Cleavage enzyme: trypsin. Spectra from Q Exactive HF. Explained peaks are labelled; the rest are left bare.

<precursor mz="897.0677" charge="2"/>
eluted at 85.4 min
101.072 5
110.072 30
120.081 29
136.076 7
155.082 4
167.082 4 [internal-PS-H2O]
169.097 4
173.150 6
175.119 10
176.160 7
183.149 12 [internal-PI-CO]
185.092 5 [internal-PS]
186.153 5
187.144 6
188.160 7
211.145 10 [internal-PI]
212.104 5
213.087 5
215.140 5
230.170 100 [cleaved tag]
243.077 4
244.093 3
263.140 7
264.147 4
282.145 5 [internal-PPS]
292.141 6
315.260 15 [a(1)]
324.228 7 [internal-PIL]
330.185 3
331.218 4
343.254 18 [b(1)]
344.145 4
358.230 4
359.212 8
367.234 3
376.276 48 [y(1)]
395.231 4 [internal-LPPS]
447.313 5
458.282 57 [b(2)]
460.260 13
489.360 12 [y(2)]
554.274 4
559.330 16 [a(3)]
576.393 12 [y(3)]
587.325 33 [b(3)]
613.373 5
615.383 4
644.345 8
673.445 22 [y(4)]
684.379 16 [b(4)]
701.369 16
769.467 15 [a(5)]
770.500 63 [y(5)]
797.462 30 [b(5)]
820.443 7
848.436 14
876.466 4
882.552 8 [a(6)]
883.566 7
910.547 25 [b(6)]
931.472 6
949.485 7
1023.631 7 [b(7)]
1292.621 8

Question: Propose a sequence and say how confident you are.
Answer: (tmt)-IDEPILLPPSIK(tmt), probability 99%

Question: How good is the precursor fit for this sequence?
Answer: Taking 897.0631 as the calculated m/z, the error equals +5.2 ppm.